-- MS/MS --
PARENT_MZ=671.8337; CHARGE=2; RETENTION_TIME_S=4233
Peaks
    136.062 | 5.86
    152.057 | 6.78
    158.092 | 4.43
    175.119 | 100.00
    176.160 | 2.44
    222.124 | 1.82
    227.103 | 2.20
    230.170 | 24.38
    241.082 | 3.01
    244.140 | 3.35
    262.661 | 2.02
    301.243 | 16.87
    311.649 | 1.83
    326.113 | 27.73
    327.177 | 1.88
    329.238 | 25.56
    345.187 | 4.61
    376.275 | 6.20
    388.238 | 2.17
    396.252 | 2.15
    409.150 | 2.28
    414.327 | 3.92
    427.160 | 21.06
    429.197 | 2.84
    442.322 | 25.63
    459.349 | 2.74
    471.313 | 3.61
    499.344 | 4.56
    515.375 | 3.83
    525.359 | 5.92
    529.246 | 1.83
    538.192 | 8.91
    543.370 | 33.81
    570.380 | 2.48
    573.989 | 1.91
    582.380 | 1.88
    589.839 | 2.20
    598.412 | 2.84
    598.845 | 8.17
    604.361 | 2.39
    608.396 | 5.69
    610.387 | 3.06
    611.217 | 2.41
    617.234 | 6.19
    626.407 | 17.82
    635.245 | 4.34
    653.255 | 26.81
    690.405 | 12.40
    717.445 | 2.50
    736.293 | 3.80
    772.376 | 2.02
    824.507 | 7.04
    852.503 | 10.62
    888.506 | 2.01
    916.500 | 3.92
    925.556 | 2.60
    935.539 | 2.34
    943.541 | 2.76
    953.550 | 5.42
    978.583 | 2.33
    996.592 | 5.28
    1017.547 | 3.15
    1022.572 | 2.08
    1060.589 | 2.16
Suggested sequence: (+229.16)-VLTM(+15.99)PETC(+47.98)R - 90%
Chemical formula: C51[13C]4H96N13[15N]O20S2
Precursor mass error: +4.3 ppm
Share of listed intensity explained: 75%
Cleavages seen: 7 of 8
Protein's organism: Homo sapiens
Peak assignments: [(158.092, "y1-NH3"), (175.119, "y1"), (227.103, "internal PE"), (230.170, "tag ion"), (301.243, "a1"), (326.113, "y2"), (329.238, "b1"), (409.150, "y3-H2O"), (414.327, "a2"), (427.160, "y3"), (442.322, "b2"), (515.375, "a3"), (525.359, "b3-H2O"), (538.192, "y4-H2O"), (543.370, "b3"), (626.407, "b4-CH4SO"), (635.245, "y5-H2O"), (653.255, "y5"), (690.405, "b4"), (736.293, "y6-CH4SO"), (852.503, "b6-CH4SO"), (888.506, "a6"), (916.500, "b6"), (953.550, "b7-CH4SO"), (1017.547, "b7")]

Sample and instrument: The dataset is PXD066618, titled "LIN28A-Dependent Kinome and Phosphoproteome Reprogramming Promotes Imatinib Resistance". Sample from Homo sapiens. Experimental condition: material: cells; medium: IMDM with GlutaMAX and 10% fetal bovine serum; extract: pSer/pThr phosphopeptides (Ti4+-IMAC). Proteolytic enzyme: trypsin. The instrument in this experiment was Q Exactive Plus; ions were fragmented by HCD.